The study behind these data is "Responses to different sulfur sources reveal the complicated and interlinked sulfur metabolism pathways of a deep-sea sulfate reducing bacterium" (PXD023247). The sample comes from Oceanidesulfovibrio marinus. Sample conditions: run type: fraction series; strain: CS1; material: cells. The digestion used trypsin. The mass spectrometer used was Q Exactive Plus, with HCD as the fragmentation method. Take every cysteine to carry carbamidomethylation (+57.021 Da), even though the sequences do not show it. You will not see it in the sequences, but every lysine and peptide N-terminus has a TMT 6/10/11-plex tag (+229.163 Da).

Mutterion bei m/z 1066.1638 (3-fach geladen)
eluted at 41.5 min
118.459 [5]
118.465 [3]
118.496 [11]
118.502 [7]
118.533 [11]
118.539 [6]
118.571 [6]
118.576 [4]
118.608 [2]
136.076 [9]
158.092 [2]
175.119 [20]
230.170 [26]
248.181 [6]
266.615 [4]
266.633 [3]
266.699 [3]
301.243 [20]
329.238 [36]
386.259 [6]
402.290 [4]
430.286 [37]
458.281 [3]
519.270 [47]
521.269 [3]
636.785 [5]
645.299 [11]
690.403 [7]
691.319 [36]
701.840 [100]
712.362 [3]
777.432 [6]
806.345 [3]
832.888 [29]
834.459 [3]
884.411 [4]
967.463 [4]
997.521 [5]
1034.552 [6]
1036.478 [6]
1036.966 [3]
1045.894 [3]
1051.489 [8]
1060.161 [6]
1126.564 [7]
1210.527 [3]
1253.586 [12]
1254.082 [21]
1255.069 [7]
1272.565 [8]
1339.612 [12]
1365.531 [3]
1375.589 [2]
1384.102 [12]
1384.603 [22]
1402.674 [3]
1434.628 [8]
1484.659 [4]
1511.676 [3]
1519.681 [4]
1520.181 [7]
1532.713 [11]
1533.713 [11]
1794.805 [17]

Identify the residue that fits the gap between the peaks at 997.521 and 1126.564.
Between the peaks lies a gap of 129.043, matching glutamate (E), for which the residue mass is 129.043.

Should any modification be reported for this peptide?
No, there is none to report.

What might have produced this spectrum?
{"VTPYSGYEQYDFDIPTREDGDCLAR": "firm, 99%"}

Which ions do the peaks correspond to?
136.076 is Y immonium, 158.092 is y1-NH3, 175.119 is y1, 230.170 is intact tag, 301.243 is a1, 329.238 is b1, 402.290 is a2, 430.286 is b2, 519.270 is y4, 636.785 is y11-NH3++, 645.299 is y11++, 690.403 is b4, 691.319 is y6, 701.840 is y12++, 777.432 is b5, 806.345 is y7, 832.888 is y14++, 834.459 is b6, 997.521 is b7, 1060.161 is precursor-H2O+++, 1126.564 is b8, 1210.527 is y20++, 1253.586 is b19++, 1254.082 is b19++ iso1, 1272.565 is y11-NH3, 1339.612 is b21++, 1375.589 is y23-NH3++, 1384.102 is y23++, 1384.603 is y23++ iso1, 1402.674 is y12, 1434.628 is y24++, 1511.676 is b24++, 1532.713 is b11, 1533.713 is b11 iso1, 1794.805 is b13

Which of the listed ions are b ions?
b1, b2, b4, b5, b6, b7, b8, b11, b13, b19, b21 and b24.

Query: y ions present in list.
y1, y4, y6, y7, y11, y12, y14, y20, y23 and y24.

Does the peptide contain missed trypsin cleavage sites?
Missed after R17; count 1.